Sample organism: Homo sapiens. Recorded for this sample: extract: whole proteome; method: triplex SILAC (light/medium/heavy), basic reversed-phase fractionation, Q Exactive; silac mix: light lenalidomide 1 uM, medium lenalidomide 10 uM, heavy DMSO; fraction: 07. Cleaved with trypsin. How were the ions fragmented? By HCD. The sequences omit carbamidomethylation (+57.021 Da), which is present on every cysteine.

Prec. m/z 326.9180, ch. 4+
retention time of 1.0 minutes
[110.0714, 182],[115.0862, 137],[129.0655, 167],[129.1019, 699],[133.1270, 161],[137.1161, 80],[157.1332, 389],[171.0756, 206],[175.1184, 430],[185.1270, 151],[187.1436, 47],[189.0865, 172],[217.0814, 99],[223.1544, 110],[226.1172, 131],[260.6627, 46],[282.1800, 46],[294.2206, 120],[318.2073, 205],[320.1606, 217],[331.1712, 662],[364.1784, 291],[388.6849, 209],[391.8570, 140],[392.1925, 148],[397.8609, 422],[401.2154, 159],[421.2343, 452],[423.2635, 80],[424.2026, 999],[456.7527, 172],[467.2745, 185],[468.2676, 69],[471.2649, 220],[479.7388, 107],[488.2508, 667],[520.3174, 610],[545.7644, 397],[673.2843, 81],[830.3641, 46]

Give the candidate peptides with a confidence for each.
{"ITDKADTNRDR": "99%"}

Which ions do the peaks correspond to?
175.1184 → y1
187.1436 → a2
189.0865 → int TD-CO
217.0814 → int TD
331.1712 → y5++
364.1784 → y9+++
388.6849 → y6++
397.8609 → y10+++
424.2026 → y7++
479.7388 → y8-NH3++
488.2508 → y8++
545.7644 → y9++

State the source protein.
Synaptosomal-associated protein 23 (SNAP23, O00161), residues 187 to 197.

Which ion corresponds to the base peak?
The identity of the m/z 424.2026 peak is y7++: the last 7 residues (ADTNRDR), charge 2+.